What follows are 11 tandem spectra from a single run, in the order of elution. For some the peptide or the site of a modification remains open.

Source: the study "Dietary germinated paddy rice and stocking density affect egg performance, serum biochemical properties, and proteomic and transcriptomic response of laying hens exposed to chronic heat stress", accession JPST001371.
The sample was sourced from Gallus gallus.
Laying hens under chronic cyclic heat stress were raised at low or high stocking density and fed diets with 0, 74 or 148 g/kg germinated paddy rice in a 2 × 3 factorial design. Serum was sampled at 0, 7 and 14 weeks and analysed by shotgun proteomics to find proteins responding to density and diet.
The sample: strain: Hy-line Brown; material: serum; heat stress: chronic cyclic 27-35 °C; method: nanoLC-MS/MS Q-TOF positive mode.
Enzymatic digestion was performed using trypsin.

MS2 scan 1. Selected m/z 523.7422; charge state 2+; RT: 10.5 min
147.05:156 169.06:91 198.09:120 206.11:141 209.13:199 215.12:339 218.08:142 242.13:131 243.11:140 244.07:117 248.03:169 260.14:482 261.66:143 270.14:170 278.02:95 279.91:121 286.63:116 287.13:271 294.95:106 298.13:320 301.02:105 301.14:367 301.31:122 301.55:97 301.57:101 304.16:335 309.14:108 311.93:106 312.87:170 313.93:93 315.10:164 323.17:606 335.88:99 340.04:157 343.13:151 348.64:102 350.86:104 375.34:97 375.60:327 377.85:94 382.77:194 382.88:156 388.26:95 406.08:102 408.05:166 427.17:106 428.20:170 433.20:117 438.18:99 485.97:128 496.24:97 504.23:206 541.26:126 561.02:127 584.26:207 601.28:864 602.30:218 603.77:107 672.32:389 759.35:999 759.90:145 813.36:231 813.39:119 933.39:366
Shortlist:
1) LC[+71.0371]SAPAEER [probable, 90%]
Assigned peaks:
mz,ion
759.35,y7
601.28,y5
260.14,a2
672.32,y6
301.14,y5++
933.39,y8
304.16,y2
298.13,internal-PAE
287.13,y2-NH3
584.26,y5-NH3
504.23,y4
428.20,b4-H2O
433.20,y3
427.17,internal-PAEE

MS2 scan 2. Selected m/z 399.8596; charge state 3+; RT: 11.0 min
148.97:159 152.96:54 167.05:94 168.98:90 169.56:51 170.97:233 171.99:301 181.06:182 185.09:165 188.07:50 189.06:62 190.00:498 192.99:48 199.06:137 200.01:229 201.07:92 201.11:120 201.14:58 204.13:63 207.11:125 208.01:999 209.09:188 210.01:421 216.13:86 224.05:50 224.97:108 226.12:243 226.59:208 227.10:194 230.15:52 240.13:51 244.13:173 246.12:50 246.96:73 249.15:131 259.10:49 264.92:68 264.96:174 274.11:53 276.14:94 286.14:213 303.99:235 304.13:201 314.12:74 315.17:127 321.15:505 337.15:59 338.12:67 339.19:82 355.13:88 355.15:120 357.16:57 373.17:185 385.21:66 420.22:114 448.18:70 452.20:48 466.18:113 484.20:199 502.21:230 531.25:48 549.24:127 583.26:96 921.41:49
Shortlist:
1) YIEDKEVC[+71.0371]K [probable, 90%]
Assigned peaks:
mz,ion
321.15,y2
304.13,y2-NH3
249.15,a2
420.22,y3
339.19,y5++
921.41,y7
531.25,y4-H2O
452.20,y7-H2O++

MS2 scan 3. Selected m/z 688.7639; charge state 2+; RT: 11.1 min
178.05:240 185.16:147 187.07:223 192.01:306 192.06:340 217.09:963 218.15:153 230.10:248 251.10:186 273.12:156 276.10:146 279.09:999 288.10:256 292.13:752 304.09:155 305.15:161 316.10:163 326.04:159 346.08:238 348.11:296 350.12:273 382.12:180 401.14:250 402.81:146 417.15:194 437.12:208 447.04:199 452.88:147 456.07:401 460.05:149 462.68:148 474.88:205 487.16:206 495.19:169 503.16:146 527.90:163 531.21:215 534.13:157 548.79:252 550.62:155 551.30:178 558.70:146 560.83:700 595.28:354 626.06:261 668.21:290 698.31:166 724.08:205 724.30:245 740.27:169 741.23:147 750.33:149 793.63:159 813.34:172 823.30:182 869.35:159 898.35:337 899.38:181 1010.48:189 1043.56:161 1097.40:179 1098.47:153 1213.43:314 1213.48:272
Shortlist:
1) YDAEC[+71.0371]EQEYR [probable, 90%]
Assigned peaks:
mz,ion
279.09,b2
595.28,y4
898.35,y6
350.12,b3
1213.48,y9
724.30,y5
251.10,a2
1098.47,y8

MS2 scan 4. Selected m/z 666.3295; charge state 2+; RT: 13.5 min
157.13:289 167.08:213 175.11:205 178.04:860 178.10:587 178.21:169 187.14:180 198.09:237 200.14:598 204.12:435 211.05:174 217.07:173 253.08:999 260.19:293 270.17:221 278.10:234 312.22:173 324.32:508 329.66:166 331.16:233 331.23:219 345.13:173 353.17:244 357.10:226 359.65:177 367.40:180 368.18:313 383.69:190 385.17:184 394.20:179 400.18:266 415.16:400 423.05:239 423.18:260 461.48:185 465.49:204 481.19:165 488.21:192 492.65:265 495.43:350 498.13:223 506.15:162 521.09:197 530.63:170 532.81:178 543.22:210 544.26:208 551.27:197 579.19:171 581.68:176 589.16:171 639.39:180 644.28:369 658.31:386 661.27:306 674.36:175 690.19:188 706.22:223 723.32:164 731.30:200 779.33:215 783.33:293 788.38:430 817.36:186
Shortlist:
1) KDSNVNWNNLK [probable, 90%]
Chemical formula: C57H90N18O19
Theoretical neutral mass: 1330.6630 Da
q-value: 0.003
Assigned peaks:
mz,ion
788.38,y6
658.31,b6
260.19,y2
331.16,b3
544.26,b5
674.36,y5
329.66,b6++

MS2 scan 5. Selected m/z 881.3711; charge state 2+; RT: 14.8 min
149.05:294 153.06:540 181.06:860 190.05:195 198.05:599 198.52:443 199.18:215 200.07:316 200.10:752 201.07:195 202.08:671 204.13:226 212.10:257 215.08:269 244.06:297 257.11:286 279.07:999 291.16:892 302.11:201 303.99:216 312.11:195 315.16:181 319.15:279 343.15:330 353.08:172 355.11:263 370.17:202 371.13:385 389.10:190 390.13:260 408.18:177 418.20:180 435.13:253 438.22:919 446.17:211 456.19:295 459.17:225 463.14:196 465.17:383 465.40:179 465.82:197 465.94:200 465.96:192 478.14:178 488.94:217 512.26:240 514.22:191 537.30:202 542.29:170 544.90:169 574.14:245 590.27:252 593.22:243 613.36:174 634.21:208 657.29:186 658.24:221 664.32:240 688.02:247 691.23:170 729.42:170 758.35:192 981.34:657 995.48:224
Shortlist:
1) M[+15.9949]MSNLC[+71.0371]SQQDVFSGK [uncertain, 50%]
2) MM[+15.9949]SNLC[+71.0371]SQQDVFSGK [outside chance, 35%]
The site of the modification is ambiguous.
Assigned peaks (top candidate):
mz,ion
279.07,b2
438.22,y4
291.16,y3
215.08,b2-CH4SO
593.22,b5
204.13,y2
995.48,y9
537.30,y5
302.11,b3-CH4SO
463.14,b4-NH3

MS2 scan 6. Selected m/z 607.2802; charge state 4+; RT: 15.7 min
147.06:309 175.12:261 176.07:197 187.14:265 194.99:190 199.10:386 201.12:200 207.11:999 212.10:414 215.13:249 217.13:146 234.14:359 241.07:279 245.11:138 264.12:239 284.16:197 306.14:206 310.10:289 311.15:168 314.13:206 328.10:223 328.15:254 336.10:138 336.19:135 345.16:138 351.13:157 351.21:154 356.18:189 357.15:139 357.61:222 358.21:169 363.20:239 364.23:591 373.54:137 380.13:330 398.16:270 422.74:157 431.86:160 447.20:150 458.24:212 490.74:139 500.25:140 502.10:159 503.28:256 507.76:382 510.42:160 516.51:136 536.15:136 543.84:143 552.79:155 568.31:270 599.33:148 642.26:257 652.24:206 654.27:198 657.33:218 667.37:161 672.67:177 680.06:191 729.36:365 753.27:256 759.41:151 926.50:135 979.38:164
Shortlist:
1) QESAPFLLHVHTSPETC[+71.0371]EDSK [uncertain, 60%]
Assigned peaks:
mz,ion
234.14,y2
241.07,b2-NH3
398.16,b4-H2O
642.26,b6-H2O
503.28,b9-H2O++
328.10,b3-NH3
652.24,y5
979.38,y8
552.79,b10-H2O++

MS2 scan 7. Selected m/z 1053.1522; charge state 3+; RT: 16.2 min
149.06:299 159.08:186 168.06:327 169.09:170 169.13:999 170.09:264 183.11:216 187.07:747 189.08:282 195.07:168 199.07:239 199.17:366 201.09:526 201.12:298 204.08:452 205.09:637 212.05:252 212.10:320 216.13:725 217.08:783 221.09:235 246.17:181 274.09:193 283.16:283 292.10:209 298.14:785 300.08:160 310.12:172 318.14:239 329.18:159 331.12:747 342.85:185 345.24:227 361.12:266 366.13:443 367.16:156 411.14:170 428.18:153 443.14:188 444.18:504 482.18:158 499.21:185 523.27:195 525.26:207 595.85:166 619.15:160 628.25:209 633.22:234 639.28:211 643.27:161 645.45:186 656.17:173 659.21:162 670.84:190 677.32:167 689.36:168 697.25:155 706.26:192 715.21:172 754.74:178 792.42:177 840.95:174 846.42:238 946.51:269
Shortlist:
1) TDNPAEC[+71.0371]YANAQEQLNQHIKETQDVVK [probable, 90%]
Assigned peaks:
mz,ion
298.14,internal-PAE
217.08,b2
331.12,b3
189.08,a2
946.51,y8
199.07,b2-H2O
345.24,y3
628.25,b6
499.21,b5
246.17,y2
411.14,b4-NH3
689.36,y6
482.18,b5-NH3
428.18,b4

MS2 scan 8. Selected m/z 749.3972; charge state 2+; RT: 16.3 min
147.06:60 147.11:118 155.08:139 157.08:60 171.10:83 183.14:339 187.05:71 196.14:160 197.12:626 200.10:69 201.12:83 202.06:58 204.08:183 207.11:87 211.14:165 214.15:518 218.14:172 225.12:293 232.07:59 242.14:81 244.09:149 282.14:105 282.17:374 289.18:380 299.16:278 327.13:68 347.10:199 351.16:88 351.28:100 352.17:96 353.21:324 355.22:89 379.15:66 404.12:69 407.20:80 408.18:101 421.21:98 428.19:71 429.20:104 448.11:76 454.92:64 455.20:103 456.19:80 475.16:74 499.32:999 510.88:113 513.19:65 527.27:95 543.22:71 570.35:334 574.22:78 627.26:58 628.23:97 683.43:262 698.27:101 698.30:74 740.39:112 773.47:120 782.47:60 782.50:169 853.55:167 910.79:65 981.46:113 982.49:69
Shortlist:
1) QLGC[+71.0371]GDAVLAPIAAK [probable, 90%]
Assigned peaks:
mz,ion
499.32,y5
214.15,a2
289.18,y3
282.17,internal-LAP
183.14,internal-PI-CO
570.35,y6
353.21,internal-APIA
225.12,b2-NH3
299.16,b3
683.43,y7
347.10,internal-C[+71.0371]GD
204.08,internal-GC[+71.0371]-CO
218.14,y2
782.50,y8
853.55,y9
211.14,internal-PI
244.09,internal-GDA
147.11,y1
981.46,b10-H2O
740.39,p-H2O++
282.14,b3-NH3
455.20,b4-H2O
628.23,b6-NH3
201.12,y2-NH3
242.14,b2
456.19,b4-NH3
698.30,b7-H2O
404.12,internal-GC[+71.0371]GD
982.49,b10-NH3
513.19,b5-NH3
232.07,internal-GC[+71.0371]
627.26,b6-H2O

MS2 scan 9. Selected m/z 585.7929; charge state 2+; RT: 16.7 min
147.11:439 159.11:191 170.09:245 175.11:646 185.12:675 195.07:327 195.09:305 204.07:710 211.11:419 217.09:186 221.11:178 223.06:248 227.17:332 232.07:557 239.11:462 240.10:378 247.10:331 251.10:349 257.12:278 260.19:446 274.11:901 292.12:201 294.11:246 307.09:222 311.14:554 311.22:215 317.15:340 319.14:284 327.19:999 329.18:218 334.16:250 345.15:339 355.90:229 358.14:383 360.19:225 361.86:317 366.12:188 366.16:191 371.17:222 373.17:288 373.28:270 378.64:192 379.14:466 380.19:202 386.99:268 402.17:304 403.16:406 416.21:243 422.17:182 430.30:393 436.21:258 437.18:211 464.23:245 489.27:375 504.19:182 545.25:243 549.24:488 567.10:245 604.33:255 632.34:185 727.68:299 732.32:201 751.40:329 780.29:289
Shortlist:
1) QQYFC[+71.0371]GILK [probable, 90%]
Assigned peaks:
mz,ion
549.24,b4-H2O
379.14,internal-FC[+71.0371]G
239.11,b2-H2O
260.19,y2
147.11,y1
403.16,b3-NH3
430.30,y4
240.10,b2-NH3
345.15,internal-C[+71.0371]GI
751.40,y6
402.17,b3-H2O
780.29,b6-H2O
257.12,b2
373.28,y3
604.33,y5

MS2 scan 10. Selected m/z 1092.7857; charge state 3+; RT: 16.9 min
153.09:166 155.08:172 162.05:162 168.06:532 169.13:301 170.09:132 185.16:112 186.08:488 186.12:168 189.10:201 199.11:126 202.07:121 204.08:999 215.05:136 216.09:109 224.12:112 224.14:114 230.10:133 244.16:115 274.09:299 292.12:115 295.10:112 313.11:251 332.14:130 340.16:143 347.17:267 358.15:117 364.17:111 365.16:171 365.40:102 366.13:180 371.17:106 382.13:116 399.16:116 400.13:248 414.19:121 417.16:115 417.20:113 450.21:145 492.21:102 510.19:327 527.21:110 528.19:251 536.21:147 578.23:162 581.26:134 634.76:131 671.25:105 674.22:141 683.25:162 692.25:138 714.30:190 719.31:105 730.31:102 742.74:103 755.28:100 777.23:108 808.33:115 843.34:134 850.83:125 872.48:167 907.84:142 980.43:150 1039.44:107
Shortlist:
1) QSNSQYM[+15.9949]ASSYLSLSASDWSSHETYTC[+71.0371]R [probable, 90%]
Assigned peaks:
mz,ion
313.11,b3-NH3
528.19,b5-NH3
400.13,b4-NH3
714.30,y5
980.43,y7
450.21,y3
843.34,y6
332.14,y2-NH3
850.83,y14++
399.16,b4-H2O
417.16,b4
527.21,b5-H2O
216.09,b2
719.31,y11-H2O++

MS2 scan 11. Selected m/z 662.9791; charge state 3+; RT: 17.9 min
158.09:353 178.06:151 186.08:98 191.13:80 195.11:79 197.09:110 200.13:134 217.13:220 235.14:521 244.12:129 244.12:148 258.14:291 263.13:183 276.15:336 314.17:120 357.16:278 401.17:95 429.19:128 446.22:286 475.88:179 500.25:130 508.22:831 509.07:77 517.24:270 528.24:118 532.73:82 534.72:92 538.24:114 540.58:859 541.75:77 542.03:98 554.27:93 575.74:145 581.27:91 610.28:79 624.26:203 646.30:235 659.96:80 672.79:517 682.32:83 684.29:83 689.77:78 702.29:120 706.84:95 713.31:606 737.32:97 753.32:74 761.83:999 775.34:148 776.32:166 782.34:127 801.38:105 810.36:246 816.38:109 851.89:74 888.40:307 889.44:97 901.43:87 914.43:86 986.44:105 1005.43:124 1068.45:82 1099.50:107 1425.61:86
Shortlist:
1) NAVSFGHSWILEEAPC[+71.0371]R [probable, 90%]
Assigned peaks:
mz,ion
713.31,b7
158.09,a2
888.40,y7
446.22,y3
357.16,b7++
517.24,y4
646.30,y5
775.34,y6
429.19,y3-NH3
782.34,b8-H2O
1099.50,b10
986.44,b9
186.08,b2
901.43,y15++
541.75,b10-NH3++
851.89,y14++